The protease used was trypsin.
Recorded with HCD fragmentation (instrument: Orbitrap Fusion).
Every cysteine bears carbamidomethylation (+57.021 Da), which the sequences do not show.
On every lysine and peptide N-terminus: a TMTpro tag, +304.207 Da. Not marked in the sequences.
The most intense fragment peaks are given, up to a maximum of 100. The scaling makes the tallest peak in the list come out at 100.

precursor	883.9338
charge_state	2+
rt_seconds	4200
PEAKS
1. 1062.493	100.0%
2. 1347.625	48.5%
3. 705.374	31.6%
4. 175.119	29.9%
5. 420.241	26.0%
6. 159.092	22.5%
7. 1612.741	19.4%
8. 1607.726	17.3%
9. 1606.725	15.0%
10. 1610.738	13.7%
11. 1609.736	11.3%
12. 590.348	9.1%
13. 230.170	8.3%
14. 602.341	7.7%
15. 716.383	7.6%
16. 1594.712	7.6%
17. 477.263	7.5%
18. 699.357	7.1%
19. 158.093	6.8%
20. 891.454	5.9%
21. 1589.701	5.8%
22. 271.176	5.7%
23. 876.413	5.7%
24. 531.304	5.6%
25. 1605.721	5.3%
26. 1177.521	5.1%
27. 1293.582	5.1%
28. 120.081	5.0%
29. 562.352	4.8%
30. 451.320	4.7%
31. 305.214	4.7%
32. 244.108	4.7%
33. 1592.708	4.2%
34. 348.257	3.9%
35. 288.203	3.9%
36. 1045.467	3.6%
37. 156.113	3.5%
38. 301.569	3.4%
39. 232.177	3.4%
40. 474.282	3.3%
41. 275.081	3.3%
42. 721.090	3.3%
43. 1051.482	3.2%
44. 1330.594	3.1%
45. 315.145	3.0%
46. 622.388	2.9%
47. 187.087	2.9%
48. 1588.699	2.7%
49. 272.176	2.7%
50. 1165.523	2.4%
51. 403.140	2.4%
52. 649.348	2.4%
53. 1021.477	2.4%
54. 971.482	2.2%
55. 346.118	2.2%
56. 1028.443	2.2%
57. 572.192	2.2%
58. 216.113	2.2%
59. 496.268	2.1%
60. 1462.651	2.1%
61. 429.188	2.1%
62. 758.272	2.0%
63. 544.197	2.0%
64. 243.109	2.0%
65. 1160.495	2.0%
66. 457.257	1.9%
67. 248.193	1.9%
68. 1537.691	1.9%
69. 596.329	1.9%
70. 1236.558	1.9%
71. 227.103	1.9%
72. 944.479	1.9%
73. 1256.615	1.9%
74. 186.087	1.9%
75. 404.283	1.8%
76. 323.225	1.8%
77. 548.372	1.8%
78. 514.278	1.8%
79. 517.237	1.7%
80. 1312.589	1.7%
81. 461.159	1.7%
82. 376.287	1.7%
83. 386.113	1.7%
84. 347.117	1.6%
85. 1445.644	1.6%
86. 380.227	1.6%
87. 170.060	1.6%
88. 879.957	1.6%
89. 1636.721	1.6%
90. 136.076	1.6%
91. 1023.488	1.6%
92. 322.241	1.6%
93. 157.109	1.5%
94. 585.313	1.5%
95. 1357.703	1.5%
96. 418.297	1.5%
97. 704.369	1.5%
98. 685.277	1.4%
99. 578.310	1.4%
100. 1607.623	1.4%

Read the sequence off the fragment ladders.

The uncharged mass of the precursor at m/z 883.9338 (2+) is 1765.853 Da.

y fragments, read from the C-terminus, starting with one water and one proton (19.018):
y1 175.119: +156.101 = R
y2 288.203: +113.084 = L/I
y3 474.282: +186.079 = W
y4 531.304: +57.022 = G
y5 602.341: +71.037 = A
y6 716.383: +114.042 = N
y7 876.413: +160.030 = C(+57.02)
y8 1062.493: +186.080 = W
y9 1177.521: +115.028 = D
y11 1347.625: +170.104 = possibly A + V, or G + L/I (order not shown)
Step from the last y ion to MH+: 419.24 = D with the terminal +304.21

b-ion series, N-terminus onward, starting at 1.007 (a proton):
b1 420.241: +419.234 = D with the terminal +304.21
b2 477.263: +57.022 = G
b3 590.348: +113.085 = L/I
b4 705.374: +115.026 = D
b5 891.454: +186.080 = W
b6 1051.482: +160.028 = C(+57.02)
b7 1165.523: +114.041 = N
b8 1236.558: +71.035 = A
b9 1293.582: +57.024 = G
Gap between the last b ion and the whole peptide (MH+, less water): 455.27 = a stretch that the mass alone does not identify

Matched to DGLDWCNAGWLR, 1765.853 Da calc. The ladders do not distinguish L from I.

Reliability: 99%
Annotation:
m/z 157.11: y1-H2O
m/z 158.09: y1-NH3
m/z 159.09: imm(W)
m/z 175.12: y1
m/z 186.09: int NA
m/z 216.11: int GW-CO
m/z 243.11: int NAG
m/z 244.11: int GW
m/z 271.18: y2-NH3
m/z 275.08: int CN
m/z 288.20: y2
m/z 305.21: whole tag
m/z 315.15: int AGW
m/z 346.12: int CNA
m/z 347.12: int WC
m/z 403.14: int CNAG
m/z 420.24: b1
m/z 429.19: int NAGW
m/z 457.26: y3-NH3
m/z 461.16: int WCN
m/z 474.28: y3
m/z 477.26: b2
m/z 514.28: y4-NH3
m/z 531.30: y4
m/z 562.35: a3
m/z 585.31: y5-NH3
m/z 590.35: b3
m/z 602.34: y5
m/z 699.36: y6-NH3
m/z 705.37: b4
m/z 716.38: y6
m/z 876.41: y7
m/z 891.45: b5
m/z 1023.49: a6
m/z 1045.47: y8-NH3
m/z 1051.48: b6
m/z 1062.49: y8
m/z 1160.50: y9-NH3
m/z 1165.52: b7
m/z 1177.52: y9
m/z 1236.56: b8
m/z 1293.58: b9
m/z 1330.59: y11-NH3
m/z 1347.63: y11